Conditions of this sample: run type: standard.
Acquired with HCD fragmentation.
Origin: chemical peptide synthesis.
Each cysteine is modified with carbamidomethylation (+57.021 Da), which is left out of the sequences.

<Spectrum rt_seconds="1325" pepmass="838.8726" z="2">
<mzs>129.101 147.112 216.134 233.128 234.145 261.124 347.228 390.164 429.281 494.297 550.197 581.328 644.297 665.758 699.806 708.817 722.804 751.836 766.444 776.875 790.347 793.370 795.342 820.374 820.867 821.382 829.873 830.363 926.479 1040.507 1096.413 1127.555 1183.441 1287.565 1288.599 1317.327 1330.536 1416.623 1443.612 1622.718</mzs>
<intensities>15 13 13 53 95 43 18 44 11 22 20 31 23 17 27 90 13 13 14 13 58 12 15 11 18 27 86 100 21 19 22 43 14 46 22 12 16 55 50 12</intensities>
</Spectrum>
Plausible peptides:
#1 PYECSNCGKSFISK	99%
Modifications: only the fixed ones | Elemental formula: C71H109N19O24S2 | Calculated monoisotopic mass: 1675.7334 Da | Bond coverage: 12 of 13 | Order not shown by the fragments: G8-K9
What each peak is:
mz,ion
147.112,y1
234.145,y2
347.228,y3
494.297,y4
581.328,y5
766.444,y7
926.479,y8
1040.507,y9
1127.555,y10
1287.565,y11
644.297,y11^2
1416.623,y12
708.817,y12^2
790.347,y13^2
261.124,b2
390.164,b3
550.197,b4
1096.413,b9
1183.441,b10
1330.536,b11
665.758,b11^2
1443.612,b12
129.101,y1-H2O
216.134,y2-H2O
699.806,y12-H2O^2
233.128,a2
829.873,p-H2O^2
830.363,p-NH3^2